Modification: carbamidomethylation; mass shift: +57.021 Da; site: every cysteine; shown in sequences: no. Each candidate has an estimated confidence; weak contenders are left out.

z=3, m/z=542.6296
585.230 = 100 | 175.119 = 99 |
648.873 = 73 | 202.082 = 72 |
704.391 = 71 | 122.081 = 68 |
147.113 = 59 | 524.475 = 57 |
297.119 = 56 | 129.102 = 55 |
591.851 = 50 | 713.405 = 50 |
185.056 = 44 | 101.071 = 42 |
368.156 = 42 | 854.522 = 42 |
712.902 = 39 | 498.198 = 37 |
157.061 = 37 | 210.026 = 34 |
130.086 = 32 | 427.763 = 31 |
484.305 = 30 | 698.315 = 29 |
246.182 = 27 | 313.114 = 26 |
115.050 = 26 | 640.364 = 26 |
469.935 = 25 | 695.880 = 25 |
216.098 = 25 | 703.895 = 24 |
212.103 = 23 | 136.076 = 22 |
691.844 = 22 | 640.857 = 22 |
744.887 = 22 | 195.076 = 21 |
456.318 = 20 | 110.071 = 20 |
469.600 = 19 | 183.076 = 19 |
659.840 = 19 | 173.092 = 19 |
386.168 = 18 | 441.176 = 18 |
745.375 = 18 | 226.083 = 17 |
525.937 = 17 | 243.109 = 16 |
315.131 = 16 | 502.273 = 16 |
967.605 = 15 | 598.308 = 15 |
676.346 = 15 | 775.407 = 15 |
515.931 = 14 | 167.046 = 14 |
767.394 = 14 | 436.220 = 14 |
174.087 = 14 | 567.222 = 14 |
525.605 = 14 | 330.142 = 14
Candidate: SNQNTNINQRPIVK 99%
Chemical formula: C67H116N24O23
Theoretical neutral mass: 1624.8645 Da
Precursor mass error: +1.5 ppm
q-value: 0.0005
Protein match: DNA-directed RNA polymerase subunit beta (rpoB, Q2SU19)
Position in protein: 765-778
Species: Burkholderia thailandensis
Fragment ions:
  101.071 Imm-Q
  129.102 y1-H2O
  130.086 y1-NH3
  147.113 y1
  174.087 a2
  185.056 b2-NH3
  202.082 b2
  246.182 y2
  313.114 b3-NH3
  330.142 b3
  427.763 y7++
  456.318 y4
  484.305 y8++
  591.851 y10++
  640.364 y11-NH3++
  648.873 y11++
  703.895 y12-H2O++
  704.391 y12-NH3++
  712.902 y12++
  713.405 y12++ 13C
  854.522 y7
  967.605 y8

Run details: Species listed for the study: Homo sapiens and Burkholderia thailandensis. The digest was prepared with trypsin. The data come from Q Exactive.